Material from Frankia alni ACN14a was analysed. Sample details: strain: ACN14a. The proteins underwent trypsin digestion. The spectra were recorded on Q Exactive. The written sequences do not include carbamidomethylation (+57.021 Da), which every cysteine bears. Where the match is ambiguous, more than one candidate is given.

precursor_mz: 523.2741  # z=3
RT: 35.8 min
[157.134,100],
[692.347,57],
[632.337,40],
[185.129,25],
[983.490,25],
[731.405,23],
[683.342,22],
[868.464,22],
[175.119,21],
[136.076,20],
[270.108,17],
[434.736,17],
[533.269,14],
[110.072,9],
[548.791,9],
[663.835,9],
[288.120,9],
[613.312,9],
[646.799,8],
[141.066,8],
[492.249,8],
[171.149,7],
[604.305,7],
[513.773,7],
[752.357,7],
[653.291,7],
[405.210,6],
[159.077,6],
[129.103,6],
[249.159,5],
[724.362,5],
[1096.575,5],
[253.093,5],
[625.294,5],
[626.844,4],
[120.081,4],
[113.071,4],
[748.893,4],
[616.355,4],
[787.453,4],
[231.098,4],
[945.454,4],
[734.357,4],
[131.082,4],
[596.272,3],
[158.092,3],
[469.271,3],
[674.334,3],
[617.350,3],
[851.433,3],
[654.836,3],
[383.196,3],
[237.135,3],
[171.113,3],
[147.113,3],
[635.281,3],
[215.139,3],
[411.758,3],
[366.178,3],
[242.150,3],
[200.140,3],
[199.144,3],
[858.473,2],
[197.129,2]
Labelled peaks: 175.119 is y1 | 405.210 is y3 | 533.269 is y4 | 632.337 is y5 | 731.405 is y6 | 868.464 is y7 | 434.736 is y7^2 | 983.490 is y8 | 492.249 is y8^2 | 1096.575 is y9 | 548.791 is y9^2 | 613.312 is y10^2 | 663.835 is y11^2 | 692.347 is y12^2 | 748.893 is y13^2 | 185.129 is b2 | 242.150 is b3 | 158.092 is y1-17 | 851.433 is y7-17 | 604.305 is y10-18^2 | 654.836 is y11-18^2 | 683.342 is y12-18^2 | 157.134 is a2 | 131.082 is internal GT-28 | 141.066 is internal GT-18 | 159.077 is internal GT | 171.113 is internal LG | 171.149 is internal VV-28 | 199.144 is internal VV | 231.098 is internal TE | 237.135 is internal HV | 253.093 is internal DH | 270.108 is internal GTE-18 | 288.120 is internal GTE | 366.178 is internal IDH | 110.072 is H immonium
Suggested sequence: ALGTEIDHVVQTER, 99%
Chemical formula: C66H110N20O24
Monoisotopic mass: 1566.8002 Da
Intensity explained: 79%
Cleavages seen: 12 of 13
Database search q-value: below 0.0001
Source protein: VWFA domain-containing protein (FRAAL0748, Q0RSN9)
Position in protein: 119-132
Species: Frankia alni